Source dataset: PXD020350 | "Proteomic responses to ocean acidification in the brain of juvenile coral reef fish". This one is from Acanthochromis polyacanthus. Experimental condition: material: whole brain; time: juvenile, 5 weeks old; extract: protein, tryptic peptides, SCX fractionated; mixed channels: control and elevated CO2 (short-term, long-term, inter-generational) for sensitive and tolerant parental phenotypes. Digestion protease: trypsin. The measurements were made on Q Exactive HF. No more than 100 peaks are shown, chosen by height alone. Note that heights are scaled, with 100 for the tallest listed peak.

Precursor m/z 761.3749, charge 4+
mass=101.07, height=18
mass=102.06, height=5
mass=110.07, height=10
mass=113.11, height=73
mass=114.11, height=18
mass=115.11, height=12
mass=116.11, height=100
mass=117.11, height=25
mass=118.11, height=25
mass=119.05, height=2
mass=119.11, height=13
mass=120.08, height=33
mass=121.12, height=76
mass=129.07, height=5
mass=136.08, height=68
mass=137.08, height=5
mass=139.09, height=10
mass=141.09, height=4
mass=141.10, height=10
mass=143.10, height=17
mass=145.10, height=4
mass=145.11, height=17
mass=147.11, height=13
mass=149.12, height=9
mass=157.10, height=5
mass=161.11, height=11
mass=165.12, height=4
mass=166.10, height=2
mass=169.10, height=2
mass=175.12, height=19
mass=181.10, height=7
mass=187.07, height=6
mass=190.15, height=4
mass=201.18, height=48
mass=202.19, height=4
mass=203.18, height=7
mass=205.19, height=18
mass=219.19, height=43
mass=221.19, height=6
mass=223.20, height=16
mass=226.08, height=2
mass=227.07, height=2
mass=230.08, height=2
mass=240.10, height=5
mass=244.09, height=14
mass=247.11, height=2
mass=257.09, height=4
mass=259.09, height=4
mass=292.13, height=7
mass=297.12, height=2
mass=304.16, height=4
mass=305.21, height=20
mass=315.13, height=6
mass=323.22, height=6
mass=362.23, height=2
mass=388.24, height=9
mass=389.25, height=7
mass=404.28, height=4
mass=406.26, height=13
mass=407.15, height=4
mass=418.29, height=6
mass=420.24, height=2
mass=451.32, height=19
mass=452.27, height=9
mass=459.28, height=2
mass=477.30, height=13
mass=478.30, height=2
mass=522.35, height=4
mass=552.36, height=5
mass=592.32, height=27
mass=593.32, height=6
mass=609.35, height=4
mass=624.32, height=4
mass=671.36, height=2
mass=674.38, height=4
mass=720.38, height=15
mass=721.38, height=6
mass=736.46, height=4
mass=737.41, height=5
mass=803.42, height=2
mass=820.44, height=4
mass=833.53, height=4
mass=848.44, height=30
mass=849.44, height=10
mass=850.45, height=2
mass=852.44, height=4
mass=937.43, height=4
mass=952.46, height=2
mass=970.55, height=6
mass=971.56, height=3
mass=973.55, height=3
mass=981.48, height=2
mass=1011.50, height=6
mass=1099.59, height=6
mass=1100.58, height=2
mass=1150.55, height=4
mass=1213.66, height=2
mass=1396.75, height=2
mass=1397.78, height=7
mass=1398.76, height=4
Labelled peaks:
* 101.07 = imm(Q)
* 102.06 = imm(E)
* 113.11 = reporter
* 114.11 = reporter
* 115.11 = reporter
* 116.11 = reporter
* 117.11 = reporter
* 118.11 = reporter
* 119.11 = reporter
* 121.12 = reporter
* 136.08 = imm(Y)
* 137.08 = imm(Y) M+1
* 175.12 = y1
* 304.16 = y2
* 305.21 = tag ion
* 315.13 = internal ADQ
* 406.26 = b1
* 407.15 = internal YQD
* 459.28 = b2-H2O
* 477.30 = b2
* 478.30 = b2 M+1
* 592.32 = b3
* 593.32 = b3 M+1
* 671.36 = y8++
* 720.38 = b4
* 721.38 = b4 M+1
* 736.46 = y3
* 820.44 = a5
* 848.44 = b5
* 849.44 = b5 M+1
* 850.45 = b5 M+2
* 952.46 = y13++
* 970.55 = y5
* 971.56 = y5 M+1
* 1011.50 = b6
* 1099.59 = y6
* 1100.58 = y6 M+1
ID: [+304.2054]-TADQQYQDAFNDELESFK[+304.2054]ER
Match probability: 99%
Elemental formula: C118[13C]14H200N34[15N]2O46; Calculated mass: 3041.4828 Da; Precursor mass error: -4.0 ppm; Share of listed intensity explained: 57%; Bonds covered: 13 of 19; Source protein: Hsp90 co-chaperone Cdc37 (A0A3Q1FEB0); Species: Acanthochromis polyacanthus; Neutral mass: 3041.470 Da; Order not fixed by the main ion series: D8-D12, E13-L14, S16-F17